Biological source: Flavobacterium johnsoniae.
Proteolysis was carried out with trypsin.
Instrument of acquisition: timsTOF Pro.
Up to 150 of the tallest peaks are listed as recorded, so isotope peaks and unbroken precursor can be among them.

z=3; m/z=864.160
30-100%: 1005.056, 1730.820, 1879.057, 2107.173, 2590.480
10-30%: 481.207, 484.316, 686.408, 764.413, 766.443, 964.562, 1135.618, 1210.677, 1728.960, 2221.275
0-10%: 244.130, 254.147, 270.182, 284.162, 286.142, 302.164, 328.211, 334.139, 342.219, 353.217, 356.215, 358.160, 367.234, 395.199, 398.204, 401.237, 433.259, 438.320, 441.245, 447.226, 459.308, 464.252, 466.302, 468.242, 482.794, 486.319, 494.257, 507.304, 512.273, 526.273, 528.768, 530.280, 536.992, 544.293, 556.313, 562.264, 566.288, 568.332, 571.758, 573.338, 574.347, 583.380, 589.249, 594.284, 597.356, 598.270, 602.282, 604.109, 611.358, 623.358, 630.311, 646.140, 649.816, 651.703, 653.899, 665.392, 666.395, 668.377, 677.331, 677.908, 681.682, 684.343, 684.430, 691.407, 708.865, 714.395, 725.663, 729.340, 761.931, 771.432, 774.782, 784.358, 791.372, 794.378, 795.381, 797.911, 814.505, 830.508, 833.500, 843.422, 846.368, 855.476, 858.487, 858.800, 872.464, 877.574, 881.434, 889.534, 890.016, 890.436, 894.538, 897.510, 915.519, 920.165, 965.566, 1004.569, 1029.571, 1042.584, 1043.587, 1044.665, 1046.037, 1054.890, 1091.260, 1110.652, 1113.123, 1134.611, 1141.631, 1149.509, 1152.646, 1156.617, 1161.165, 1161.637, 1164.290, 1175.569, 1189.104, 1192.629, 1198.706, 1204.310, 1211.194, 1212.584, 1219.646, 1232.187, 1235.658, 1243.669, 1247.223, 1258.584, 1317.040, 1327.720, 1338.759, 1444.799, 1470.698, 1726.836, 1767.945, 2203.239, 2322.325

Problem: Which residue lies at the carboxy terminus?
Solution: K, lysine.

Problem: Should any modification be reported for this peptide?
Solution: No reportable modification.

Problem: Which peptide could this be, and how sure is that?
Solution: VAVTLVETTQELKDVVVTSFGVKK - very strong

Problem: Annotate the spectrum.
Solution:
| m/z | ion |
|---|---|
| 665.392 | y6 |
| 766.443 | y7 |
| 433.259 | y8 2+ |
| 482.794 | y9 2+ |
| 653.899 | y12 2+ |
| 1879.057 | y17 |
| 1004.569 | y18 2+ |
| 2107.173 | y19 |
| 1110.652 | y20 2+ |
| 1161.165 | y21 2+ |
| 1210.677 | y22 2+ |
| 270.182 | b3 |
| 484.316 | b5 |
| 583.380 | b6 |
| 1042.584 | b10 |
| 764.413 | b14 2+ |
| 1161.637 | y11-NH3 |
| 2203.239 | y20-NH3 |
| 1152.646 | y21-NH3 2+ |
| 353.217 | b4-H2O |
| 466.302 | b5-H2O |
| 858.487 | parent-NH3 3+ |
| 2590.480 | parent |
| 666.395 | y6 13C |
| 1043.587 | b10 13C |
Likely also present: TSLVEGVENILNLQAK (2+), giving b4 401.237, b5 530.280, y5 573.338, y12 1327.720